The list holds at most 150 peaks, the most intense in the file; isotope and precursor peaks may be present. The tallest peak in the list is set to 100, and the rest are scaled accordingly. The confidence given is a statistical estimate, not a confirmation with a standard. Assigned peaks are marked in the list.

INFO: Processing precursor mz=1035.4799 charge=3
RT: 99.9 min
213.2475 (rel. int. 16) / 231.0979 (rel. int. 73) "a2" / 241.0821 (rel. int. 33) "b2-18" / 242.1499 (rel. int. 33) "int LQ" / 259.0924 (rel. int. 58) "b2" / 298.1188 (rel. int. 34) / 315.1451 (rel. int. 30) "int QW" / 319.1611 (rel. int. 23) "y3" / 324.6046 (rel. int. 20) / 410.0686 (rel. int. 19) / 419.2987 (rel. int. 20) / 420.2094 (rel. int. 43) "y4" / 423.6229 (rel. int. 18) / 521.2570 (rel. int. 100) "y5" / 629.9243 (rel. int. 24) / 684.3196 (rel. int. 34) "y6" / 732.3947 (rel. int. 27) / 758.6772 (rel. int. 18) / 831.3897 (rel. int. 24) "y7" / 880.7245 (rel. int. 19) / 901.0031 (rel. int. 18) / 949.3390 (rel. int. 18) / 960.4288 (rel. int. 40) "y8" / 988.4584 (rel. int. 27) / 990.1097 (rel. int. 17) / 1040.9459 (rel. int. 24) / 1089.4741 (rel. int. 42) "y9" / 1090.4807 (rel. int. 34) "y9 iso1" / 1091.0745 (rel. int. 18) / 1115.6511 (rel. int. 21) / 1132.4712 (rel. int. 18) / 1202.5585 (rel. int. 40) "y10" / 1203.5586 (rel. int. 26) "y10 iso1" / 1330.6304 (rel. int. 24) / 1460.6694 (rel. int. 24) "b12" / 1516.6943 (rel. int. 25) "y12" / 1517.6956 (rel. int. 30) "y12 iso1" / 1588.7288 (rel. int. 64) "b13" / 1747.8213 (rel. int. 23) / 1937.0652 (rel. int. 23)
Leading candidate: EEPMERPTFETLQWQLEEFYTTDGK, probability 99%
Elemental formula: C139H202N32O47S | Calculated mass: 3103.4121 Da | Error: +1.9 ppm | Intensity explained: 63% | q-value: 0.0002 | Precursor neutral mass: 3103.418 Da

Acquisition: Cleaved with trypsin. The spectra were recorded on Q Exactive.